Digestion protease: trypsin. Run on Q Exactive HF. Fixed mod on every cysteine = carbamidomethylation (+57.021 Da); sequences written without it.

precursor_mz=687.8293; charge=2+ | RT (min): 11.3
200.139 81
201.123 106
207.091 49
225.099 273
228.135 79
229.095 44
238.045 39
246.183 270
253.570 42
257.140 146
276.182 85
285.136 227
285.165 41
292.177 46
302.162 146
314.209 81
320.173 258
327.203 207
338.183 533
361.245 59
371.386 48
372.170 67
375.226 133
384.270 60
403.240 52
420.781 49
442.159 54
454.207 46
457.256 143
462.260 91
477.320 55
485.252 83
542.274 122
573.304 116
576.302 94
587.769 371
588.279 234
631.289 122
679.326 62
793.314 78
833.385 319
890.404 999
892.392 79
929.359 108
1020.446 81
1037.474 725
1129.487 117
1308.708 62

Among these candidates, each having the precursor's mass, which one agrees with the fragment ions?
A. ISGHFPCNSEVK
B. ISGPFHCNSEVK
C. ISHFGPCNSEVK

Choice C (ISHFGPCNSEVK).

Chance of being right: 0.99
Labelled peaks: 201.12 b2; 225.10 internal-SH; 246.18 y2; 257.14 internal-HF-28; 285.14 internal-HF; 320.17 b3-18; 338.18 b3; 372.17 internal-SHF; 375.23 y3; 457.26 a4; 462.26 y4; 485.25 b4; 542.27 b5; 576.30 y5; 587.77 y10(2+); 631.29 y11(2+); 679.33 precursor-17(2+); 833.39 y7; 890.40 y8; 1020.45 y9-17; 1037.47 y9; 1129.49 b10